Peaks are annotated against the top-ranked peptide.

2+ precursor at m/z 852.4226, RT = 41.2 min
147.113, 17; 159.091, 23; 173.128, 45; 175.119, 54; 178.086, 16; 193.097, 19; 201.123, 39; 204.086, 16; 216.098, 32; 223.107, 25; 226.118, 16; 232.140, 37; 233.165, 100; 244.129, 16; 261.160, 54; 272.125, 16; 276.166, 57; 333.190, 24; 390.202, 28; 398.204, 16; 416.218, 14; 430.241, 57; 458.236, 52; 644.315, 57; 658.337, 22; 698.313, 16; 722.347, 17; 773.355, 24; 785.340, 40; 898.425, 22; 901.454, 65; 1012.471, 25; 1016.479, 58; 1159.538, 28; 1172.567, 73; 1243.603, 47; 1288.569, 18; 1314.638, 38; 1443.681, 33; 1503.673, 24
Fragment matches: 159.091 = Imm-W, 175.119 = y1, 232.140 = y2, 233.165 = a2, 244.129 = N[Deamidated]K internal, 261.160 = b2, 272.125 = EAA internal, 390.202 = b3, 458.236 = y4, 644.315 = y5, 722.347 = y13++, 773.355 = y6, 901.454 = y7, 1016.479 = y8, 1172.567 = y10, 1243.603 = y11, 1314.638 = y12, 1443.681 = y13
Interpretation: FLEAAGVN[Deamidated]KEWPEGR (0.99)
Modified residues: deamidation on N8 | Theoretical neutral mass: 1702.8315 Da | Mass error: -0.5 ppm | Matched intensity: 57% | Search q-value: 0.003 | Stretches of unproven order: F1-L2, G6-V7, P12-E13

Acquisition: Experimental condition: organism: Meandrina meandrites; material: coral nubbin (tissue with skeleton). Proteins were digested with trypsin. The instrument used was Orbitrap Fusion Lumos.